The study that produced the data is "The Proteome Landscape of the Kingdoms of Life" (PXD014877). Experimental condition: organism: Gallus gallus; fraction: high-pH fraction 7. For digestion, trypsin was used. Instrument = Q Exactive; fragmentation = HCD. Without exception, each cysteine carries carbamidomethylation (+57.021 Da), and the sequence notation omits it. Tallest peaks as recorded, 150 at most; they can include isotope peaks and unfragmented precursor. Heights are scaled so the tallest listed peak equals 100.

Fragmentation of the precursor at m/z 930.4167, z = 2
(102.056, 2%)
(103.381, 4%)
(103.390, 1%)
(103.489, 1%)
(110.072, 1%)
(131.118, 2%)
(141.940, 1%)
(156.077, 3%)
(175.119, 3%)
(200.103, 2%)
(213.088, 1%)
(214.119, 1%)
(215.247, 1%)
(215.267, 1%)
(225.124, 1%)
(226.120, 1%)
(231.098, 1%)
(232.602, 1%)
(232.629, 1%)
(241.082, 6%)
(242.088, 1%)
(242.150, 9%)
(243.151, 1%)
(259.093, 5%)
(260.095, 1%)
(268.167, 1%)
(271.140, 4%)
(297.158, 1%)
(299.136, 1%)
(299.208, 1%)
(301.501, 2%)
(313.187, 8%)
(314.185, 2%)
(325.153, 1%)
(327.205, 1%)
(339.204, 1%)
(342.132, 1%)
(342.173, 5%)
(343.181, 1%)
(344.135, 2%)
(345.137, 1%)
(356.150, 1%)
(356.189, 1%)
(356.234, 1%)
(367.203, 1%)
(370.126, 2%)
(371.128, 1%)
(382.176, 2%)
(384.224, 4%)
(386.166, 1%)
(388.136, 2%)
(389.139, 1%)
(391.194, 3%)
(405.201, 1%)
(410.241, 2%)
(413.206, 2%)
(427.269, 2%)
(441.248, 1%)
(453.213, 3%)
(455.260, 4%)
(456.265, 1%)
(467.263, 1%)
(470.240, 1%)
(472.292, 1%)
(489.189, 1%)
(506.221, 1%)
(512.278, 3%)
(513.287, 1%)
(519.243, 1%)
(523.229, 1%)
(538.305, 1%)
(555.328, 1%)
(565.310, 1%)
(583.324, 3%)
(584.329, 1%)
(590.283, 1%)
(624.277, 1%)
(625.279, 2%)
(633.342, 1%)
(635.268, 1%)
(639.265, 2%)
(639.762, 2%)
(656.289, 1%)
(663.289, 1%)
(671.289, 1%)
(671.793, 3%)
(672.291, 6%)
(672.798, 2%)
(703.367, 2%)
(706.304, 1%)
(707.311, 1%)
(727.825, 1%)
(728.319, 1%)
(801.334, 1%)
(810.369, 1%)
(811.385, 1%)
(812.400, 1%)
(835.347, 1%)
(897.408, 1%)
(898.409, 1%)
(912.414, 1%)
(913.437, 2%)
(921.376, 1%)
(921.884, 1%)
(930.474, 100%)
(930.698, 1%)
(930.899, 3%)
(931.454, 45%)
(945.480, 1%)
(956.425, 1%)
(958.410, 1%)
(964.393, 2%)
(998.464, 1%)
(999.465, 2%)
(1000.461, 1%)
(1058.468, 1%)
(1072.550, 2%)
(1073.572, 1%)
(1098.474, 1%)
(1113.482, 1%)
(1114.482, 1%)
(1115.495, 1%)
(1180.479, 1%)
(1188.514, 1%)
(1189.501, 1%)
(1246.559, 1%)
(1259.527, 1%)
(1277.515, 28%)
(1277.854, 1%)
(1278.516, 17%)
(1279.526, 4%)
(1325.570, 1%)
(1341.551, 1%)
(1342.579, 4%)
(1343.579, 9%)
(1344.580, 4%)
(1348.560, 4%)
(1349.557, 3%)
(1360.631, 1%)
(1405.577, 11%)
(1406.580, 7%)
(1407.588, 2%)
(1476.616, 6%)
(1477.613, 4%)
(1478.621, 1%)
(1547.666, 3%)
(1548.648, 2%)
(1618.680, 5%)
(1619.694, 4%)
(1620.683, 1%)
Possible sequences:
  LQAAAGAPSEEEAEDSER (0.99)
Modifications: none
Calculated monoisotopic mass: 1858.8181 Da
Cleavages seen: 14 of 17
Protein's organism: Gallus gallus
Interpreted peaks: y(1) (175.12); y(3) (391.19); y(4) (506.22); y(5) (635.27); y(6) (706.30); y(7) (835.35); y(8) (964.39); y(10) (1180.48); y(11) (1277.52); y(11)(2+) (639.27); y(12) (1348.56); y(13) (1405.58); y(14) (1476.62); y(15) (1547.67); y(16) (1618.68); b(2) (242.15); b(3) (313.19); b(4) (384.22); b(5) (455.26); b(6) (512.28); b(7) (583.32); y(4)-NH3 (489.19); y(11)-H2O (1259.53); y(16)-NH3(2+) (801.33); b(2)-NH3 (225.12); b(4)-NH3 (367.20); b(7)-H2O (565.31); a(5) (427.27); a(7) (555.33); int(QA) (200.10); int(AAA) (214.12); int(GAP) (226.12); int(EE-CO) (231.10); int(EE-H2O) (241.08); int(EE) (259.09); int(QAA) (271.14); int(AGAP) (297.16); int(EEE-H2O) (370.13); int(EEE) (388.14); immonium E (102.06); int(EE-H2O)+i (242.09); b(2)+i (243.15); int(EE)+i (260.10); int(EEE-H2O)+i (371.13); int(EEE)+i (389.14); b(5)+i (456.27); b(7)+i (584.33); y(11)(2+)+i (639.76); y(6)+i (707.31); y(11)+i (1278.52); y(11)+2i (1279.53); y(12)+i (1349.56); y(13)+i (1406.58); y(13)+2i (1407.59); y(14)+i (1477.61); y(14)+2i (1478.62); y(16)+i (1619.69)